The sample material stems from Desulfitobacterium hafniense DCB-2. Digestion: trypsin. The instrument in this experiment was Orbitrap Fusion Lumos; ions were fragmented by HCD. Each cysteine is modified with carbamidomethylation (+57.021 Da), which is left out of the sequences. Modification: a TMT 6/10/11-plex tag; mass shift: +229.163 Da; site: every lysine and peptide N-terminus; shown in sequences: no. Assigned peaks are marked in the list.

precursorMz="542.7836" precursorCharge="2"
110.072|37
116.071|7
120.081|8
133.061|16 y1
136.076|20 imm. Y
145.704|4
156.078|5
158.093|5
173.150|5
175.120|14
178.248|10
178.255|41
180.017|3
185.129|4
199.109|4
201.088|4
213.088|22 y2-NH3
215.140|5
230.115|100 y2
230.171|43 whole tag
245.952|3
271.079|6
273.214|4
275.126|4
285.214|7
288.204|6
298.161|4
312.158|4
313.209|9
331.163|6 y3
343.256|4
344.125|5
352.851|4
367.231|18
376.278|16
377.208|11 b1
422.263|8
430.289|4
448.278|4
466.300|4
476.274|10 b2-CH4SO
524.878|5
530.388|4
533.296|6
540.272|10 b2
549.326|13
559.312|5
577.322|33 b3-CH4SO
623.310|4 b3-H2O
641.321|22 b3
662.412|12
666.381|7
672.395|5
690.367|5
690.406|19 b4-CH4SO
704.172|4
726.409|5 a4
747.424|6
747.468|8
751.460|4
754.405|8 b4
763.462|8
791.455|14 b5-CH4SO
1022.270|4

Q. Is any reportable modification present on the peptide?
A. Modified: yes (oxidation on M1).

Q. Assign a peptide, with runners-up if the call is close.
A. M(+15.99)YTITPN
Certainty: 0.99
Other contenders: nothing close

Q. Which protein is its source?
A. Secretion protein HlyD family protein (Dhaf_2016, B8FRD8), residues 64 to 70.

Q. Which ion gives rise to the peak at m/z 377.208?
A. m/z 377.208 is b1: the first residue (M), charge 1+.

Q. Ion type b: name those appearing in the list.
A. b1, b2, b3 and b4.

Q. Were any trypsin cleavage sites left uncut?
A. The peptide contains none.